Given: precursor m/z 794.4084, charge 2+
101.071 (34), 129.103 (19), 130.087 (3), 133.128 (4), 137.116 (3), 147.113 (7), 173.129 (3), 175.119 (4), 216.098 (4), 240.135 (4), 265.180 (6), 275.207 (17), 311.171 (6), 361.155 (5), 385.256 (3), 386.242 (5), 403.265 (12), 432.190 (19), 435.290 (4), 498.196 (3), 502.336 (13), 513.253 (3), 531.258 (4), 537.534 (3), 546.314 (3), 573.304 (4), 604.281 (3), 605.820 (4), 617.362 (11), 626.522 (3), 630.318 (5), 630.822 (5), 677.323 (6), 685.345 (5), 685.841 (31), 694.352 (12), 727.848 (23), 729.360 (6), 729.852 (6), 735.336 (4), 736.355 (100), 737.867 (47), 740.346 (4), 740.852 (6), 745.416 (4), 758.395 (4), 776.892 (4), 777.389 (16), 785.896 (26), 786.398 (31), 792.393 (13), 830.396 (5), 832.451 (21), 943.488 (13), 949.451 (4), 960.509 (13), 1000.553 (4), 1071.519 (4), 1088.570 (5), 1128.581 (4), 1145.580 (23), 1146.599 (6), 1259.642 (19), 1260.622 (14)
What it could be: {"ISQNGQQSQDVQKK": "secure"}
Modifications: none; Theoretical neutral mass: 1586.8012 Da; Mass error: +0.6 ppm; Protein match: Period circadian protein homolog 3 (PER3, P56645); Protein's organism: Homo sapiens; Order taken from the database: none
Assignments: y_1 147.113, y_2 275.207, y_3 403.265, y_4 502.336, y_5 617.362, y_6 745.416, y_7 832.451, y_8 960.509, y_9 1088.570, y_10 1145.580, y_10^2 573.304, y_11 1259.642, y_11^2 630.318, y_12^2 694.352, y_13^2 737.867, y_1-H2O 129.103, y_1-NH3 130.087, y_3-H2O 385.256, y_3-NH3 386.242, y_8-NH3 943.488, y_12-H2O^2 685.345, y_12-NH3^2 685.841, y_13-NH3^2 729.360, b_3-H2O 311.171, a_2 173.129, precursor-NH3^2 785.896, int(SQ) 216.098, immonium Q 101.071, y_11^2+i 630.822, precursor-NH3^2+i 786.398

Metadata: The sample was prepared from Homo sapiens. Digestion enzyme: trypsin. Tandem mass spectra were obtained by HCD.